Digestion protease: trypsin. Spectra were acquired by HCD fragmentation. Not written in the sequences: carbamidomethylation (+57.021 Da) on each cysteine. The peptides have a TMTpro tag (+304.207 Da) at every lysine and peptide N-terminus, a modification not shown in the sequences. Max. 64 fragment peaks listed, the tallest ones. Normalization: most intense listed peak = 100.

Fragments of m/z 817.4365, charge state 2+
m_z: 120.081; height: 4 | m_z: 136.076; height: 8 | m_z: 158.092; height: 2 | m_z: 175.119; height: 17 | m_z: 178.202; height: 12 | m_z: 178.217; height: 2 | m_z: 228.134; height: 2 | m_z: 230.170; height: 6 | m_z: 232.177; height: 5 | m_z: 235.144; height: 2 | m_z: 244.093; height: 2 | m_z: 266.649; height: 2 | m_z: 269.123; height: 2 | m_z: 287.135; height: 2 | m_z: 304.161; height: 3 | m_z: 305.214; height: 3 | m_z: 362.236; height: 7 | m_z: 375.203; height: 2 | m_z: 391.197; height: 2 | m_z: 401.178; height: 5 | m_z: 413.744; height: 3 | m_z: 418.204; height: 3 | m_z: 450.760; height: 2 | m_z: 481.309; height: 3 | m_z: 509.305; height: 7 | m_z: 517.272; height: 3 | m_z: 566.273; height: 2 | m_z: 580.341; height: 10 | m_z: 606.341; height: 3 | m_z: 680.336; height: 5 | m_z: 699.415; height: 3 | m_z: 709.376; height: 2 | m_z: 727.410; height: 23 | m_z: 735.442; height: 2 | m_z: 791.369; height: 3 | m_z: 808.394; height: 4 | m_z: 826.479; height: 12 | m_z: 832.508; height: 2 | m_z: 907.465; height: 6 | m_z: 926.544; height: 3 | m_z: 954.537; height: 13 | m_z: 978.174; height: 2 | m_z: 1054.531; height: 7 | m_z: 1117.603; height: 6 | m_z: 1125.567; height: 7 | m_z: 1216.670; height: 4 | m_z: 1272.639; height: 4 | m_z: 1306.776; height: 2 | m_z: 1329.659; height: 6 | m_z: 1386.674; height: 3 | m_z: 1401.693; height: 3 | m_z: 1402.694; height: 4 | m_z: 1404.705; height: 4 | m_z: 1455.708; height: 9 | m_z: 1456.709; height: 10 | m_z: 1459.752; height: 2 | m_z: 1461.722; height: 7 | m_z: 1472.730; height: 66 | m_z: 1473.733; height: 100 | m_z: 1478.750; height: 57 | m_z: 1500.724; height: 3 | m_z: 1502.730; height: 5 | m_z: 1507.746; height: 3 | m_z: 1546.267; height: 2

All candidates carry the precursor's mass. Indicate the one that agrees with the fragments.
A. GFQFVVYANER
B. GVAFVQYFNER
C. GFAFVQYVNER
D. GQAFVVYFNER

Candidate C.

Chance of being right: 99%
Peaks accounted for: 727.410: b4, 175.119: y1, 954.537: b6, 826.479: b5, 580.341: b3, 136.076: Y immonium, 362.236: b1, 1054.531: y8, 509.305: b2, 1125.567: y9, 1117.603: b7, 907.465: y7, 401.178: y3-17, 680.336: y5, 808.394: y6, 120.081: F immonium, 1216.670: b8, 1272.639: y10, 305.214: cleaved tag, 517.272: y4, 304.161: y2, 418.204: y3, 699.415: a4, 791.369: y6-17, 481.309: a2, 926.544: a6, 391.197: internal-VQY, 158.092: y1-17, 375.203: internal-FVQ, 1459.752: b10, 287.135: y2-17